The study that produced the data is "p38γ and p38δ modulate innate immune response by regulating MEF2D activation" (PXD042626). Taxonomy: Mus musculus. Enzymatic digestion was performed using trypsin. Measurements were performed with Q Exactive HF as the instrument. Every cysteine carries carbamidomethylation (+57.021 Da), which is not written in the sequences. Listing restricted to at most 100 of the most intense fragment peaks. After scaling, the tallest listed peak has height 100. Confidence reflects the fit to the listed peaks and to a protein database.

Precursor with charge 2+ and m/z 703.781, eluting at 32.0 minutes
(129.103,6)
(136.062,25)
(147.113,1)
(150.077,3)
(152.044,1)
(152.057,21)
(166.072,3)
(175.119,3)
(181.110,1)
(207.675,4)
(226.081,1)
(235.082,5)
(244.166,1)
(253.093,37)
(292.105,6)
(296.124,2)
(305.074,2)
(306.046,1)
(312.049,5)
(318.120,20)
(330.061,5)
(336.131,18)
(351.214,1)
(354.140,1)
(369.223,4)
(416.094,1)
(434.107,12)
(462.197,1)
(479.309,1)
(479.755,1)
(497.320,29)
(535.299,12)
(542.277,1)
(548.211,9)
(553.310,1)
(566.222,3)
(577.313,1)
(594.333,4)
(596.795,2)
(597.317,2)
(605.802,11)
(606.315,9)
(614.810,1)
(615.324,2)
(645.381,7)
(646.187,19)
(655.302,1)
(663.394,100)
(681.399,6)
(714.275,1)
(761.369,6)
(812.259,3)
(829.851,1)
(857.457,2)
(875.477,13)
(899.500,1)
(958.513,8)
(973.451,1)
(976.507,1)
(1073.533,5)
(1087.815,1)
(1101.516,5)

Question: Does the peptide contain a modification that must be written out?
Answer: Yes, record phosphorylation on T3 and phosphorylation on S7.

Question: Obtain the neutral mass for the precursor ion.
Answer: In daltons, 1405.547, from (m/z − 1.00728) × 2.

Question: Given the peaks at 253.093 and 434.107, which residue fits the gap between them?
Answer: With a residue mass of 181.014, threonine (T) with phosphorylation matches the gap of 181.014.

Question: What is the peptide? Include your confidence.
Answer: HDT(ph)PDPS(ph)PPRK (prob. 99%)

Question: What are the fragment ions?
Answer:
129.103 y1-H2O+
147.113 y1+
235.082 b2-H2O+
253.093 b2+
336.131 b3-H3PO4+
351.214 internal-PPR
416.094 b3-H2O+
434.107 b3+
479.309 y4-H2O+
497.320 y4+
548.211 b5-H3PO4+
646.187 b5+
663.394 y6-H3PO4+
761.369 y6+
812.259 b7-H3PO4+
875.477 y8-H3PO4+
973.451 y8+

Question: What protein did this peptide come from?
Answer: BUD13 homolog (Bud13, Q8R149), residues 142 to 152.

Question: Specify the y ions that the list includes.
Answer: y1, y4, y6 and y8.

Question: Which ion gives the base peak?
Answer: At m/z 663.394: y6-H3PO4+, corresponding to the last 6 residues (PSPPRK), charge 1+ after loss of phosphoric acid.